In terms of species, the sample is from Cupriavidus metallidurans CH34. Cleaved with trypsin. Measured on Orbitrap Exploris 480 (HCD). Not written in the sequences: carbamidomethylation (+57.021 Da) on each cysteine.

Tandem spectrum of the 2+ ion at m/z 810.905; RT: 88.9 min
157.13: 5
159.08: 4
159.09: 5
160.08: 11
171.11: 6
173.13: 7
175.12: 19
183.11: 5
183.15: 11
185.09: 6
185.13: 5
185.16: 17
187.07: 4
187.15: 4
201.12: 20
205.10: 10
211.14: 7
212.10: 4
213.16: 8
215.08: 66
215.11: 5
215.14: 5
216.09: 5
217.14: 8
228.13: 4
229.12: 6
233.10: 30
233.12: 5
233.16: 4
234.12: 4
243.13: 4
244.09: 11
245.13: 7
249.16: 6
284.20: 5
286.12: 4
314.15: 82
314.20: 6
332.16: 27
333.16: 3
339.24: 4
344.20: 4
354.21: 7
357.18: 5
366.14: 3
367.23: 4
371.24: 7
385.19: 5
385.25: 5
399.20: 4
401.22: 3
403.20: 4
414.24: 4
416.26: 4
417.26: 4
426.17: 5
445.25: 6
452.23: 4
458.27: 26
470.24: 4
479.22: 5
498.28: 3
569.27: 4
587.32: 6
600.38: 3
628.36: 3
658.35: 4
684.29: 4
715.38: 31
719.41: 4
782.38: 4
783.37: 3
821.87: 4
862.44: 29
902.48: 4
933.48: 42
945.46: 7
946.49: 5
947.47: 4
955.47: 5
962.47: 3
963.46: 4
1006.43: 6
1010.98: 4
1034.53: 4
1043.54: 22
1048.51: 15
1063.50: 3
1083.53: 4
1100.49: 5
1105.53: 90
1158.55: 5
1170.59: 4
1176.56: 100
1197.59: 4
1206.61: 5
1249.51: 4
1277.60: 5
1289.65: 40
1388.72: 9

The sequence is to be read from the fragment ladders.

Precursor neutral mass is 1619.795 Da (m/z 810.905, charge state 2+).

In the y series, reading runs from the C-terminus and begins at water plus a proton (19.018):
y1 175.12: +156.10 = R
y3 371.24: +196.12 = a gap that may be P + V (this step gives no order)
y4 458.27: +87.03 = S
y5 587.32: +129.05 = E
y6 658.35: +71.03 = A
y7 715.38: +57.03 = G
y8 862.44: +147.06 = F
y9 933.48: +71.04 = A
y10 1048.51: +115.03 = D
y11 1105.53: +57.02 = G
y12 1176.56: +71.03 = A
y13 1289.65: +113.09 = L/I
y14 1388.72: +99.07 = V
Gap from the last y ion to MH+: 232.08 = a gap that may be M + T (this step gives no order)

Series: b; read from: N-terminus; start: a proton (1.007):
b2 233.10: +232.09 = a gap that may be M + T (this step gives no order)
b3 332.16: +99.06 = V
b4 445.25: +113.09 = L/I
b(n) 963.46: +518.21 = an open gap

Combined: [232.09 Da]VLAGDAFGAES[196.12 Da]R. These steps give only the mass of each gap. Read L as L or I.

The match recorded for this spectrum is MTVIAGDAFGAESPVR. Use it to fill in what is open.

Gap 232.09 -> MT (232.088)
Gap 196.12 -> PV (196.121)
The peptide's calculated mass is 1619.798 Da.

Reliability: confident
Assignments: y1 at 175.12; y3 at 371.24; y4 at 458.27; y5 at 587.32; y6 at 658.35; y7 at 715.38; y8 at 862.44; y9 at 933.48; y10 at 1048.51; y11 at 1105.53; y12 at 1176.56; y13 at 1289.65; y14 at 1388.72; b2 at 233.10; b3 at 332.16; b4 at 445.25; b10 at 963.46; y3-NH3 at 354.21; y12-H2O at 1158.55; b2-H2O at 215.08; b3-H2O at 314.15; b5-H2O at 498.28; a2 at 205.10; int. IA-CO at 157.13; int. DA-CO at 159.08; int. TV-CO at 173.13; int. TV-H2O at 183.11; int. SP at 185.09; int. IA at 185.13; int. VI-CO at 185.16; int. DA at 187.07; int. TV at 201.12; int. VI at 213.16; int. AGD at 244.09; int. VIA at 284.20; int. IAGD at 357.18; int. TVIA at 385.25; b2-H2O isotope at 216.09